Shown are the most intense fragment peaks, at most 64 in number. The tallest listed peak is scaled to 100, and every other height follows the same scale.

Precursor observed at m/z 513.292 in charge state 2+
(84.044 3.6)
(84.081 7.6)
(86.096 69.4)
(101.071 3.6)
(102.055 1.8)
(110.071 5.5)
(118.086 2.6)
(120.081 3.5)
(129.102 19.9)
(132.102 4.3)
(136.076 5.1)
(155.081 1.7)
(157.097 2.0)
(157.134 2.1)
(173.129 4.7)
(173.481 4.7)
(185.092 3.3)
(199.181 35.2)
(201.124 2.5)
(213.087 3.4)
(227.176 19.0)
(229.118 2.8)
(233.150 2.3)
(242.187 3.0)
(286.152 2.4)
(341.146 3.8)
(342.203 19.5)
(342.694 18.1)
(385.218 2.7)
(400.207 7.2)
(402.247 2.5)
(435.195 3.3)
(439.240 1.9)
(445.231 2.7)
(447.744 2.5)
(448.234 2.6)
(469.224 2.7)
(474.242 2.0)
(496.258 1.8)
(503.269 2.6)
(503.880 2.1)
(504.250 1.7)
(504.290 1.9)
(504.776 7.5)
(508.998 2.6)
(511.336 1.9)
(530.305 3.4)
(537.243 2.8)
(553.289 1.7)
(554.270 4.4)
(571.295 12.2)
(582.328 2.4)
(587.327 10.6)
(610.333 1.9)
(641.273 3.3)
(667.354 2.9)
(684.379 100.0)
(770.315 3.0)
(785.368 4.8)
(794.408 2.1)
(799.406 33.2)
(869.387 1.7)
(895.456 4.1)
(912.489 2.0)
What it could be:
1. LLDPGQRNI (0.99)
Chemical formula: C44H76N14O14; Calculated monoisotopic mass: 1024.5665 Da; Share of listed intensity explained: 73%; Protein: Zinc finger protein 490 (ZNF490, Q9ULM2); Protein positions: 73-81; Stretches of unproven order: R7-N8
Peak annotations:
84.044  immonium Q-NH3
86.096  immonium L/I
101.071  immonium Q
132.102  y1
155.081  int(PG)
185.092  int(DP-CO)
199.181  a2
213.087  int(DP)
227.176  b2
229.118  y2-NH3
342.203  b3
342.694  y6²⁺
385.218  y3-NH3
400.207  y7²⁺
402.247  y3
439.240  int(PGQR)
447.744  b8²⁺
448.234  y8-NH3²⁺
504.290  p-H2O²⁺
504.776  p-NH3²⁺
530.305  y4
553.289  int(PGQRN)
587.327  y5
667.354  y6-NH3
684.379  y6
799.406  y7
895.456  y8-NH3
912.489  y8

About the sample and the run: Biological source: Homo sapiens. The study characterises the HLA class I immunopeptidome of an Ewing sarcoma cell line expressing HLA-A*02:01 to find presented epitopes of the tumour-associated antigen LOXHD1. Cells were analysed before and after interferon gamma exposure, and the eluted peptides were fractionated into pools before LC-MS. Sample conditions: run type: fraction series; strain: SK-N-MC expressing HLA-A*02:01; material: cells; health: Ewing sarcoma; treatment: interferon gamma; dose: 100 IU/mL; time: 24 h; extract: HLA class I peptides (bb7.2 immunoprecipitation); fraction: 4. Enzyme: none (no digestion step). Recorded with HCD fragmentation (instrument: Orbitrap Fusion).